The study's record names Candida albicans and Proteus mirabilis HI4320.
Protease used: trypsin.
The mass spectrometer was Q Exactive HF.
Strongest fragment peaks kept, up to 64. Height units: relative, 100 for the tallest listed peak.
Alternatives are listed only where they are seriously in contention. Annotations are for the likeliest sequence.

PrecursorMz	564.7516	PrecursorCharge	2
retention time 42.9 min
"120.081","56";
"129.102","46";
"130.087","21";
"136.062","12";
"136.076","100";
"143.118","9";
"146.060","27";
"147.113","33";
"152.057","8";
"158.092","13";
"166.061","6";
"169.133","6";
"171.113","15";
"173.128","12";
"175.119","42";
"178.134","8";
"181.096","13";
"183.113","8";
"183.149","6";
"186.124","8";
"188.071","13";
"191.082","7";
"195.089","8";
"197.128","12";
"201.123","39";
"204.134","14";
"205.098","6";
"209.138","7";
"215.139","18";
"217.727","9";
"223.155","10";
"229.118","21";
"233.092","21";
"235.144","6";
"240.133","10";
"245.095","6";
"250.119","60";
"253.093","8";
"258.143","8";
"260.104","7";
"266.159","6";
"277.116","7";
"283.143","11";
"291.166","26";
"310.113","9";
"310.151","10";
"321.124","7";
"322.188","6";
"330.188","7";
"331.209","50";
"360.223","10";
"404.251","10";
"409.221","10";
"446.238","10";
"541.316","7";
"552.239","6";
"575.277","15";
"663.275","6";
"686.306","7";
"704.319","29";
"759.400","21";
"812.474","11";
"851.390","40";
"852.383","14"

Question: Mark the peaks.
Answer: y1 (175.119); y3 (331.209); y4 (446.238); y5 (575.277); y6 (704.319); y7 (851.390); y1-NH3 (158.092); y6-H2O (686.306); b2-H2O (260.104); a2 (250.119); immonium F (120.081); immonium Y (136.076)

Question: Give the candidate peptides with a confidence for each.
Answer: NYFEEDGVR (confidence 99%)

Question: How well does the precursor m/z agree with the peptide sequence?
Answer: By calculation the m/z is 564.7515, which means an error of +0.3 ppm.